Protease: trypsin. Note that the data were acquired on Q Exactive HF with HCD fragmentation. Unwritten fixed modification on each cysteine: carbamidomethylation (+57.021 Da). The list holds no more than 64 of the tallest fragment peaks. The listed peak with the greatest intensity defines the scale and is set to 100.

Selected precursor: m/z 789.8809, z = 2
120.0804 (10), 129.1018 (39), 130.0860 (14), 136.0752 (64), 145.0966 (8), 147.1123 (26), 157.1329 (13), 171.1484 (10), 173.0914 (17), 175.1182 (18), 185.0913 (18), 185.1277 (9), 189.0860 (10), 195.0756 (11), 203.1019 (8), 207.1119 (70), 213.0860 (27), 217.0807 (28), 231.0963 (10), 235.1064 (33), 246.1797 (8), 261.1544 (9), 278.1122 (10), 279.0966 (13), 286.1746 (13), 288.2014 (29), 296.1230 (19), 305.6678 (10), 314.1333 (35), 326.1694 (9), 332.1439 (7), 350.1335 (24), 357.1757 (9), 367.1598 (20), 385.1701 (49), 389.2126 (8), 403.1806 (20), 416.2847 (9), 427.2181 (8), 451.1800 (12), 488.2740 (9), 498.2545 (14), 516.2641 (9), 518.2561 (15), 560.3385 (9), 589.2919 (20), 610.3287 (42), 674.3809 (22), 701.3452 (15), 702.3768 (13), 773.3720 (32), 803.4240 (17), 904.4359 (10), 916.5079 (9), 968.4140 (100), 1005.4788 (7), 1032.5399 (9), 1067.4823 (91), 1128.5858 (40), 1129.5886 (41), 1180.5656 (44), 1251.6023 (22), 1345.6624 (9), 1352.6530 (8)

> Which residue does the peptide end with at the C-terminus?
Lysine (K)

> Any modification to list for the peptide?
None to report.

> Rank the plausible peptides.
AYDTPDLTLAEQNK, 99%

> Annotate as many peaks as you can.
207.11 a2, 136.08 immonium Y, 1129.59 y10 isotope, 1128.59 y10, 129.10 y1-18, 314.13 int. DTP, 235.11 b2, 147.11 y1, 350.13 b3, 589.29 y5, 296.12 int. DTP-18, 803.42 y7, 518.26 y4, 130.09 y1-17, 702.38 y6, 286.17 int. TLA, 451.18 b4, 326.17 int. PDL, 516.26 y9^2+, 261.15 y2, 916.51 y8, 389.21 y3, 427.22 int. TPDL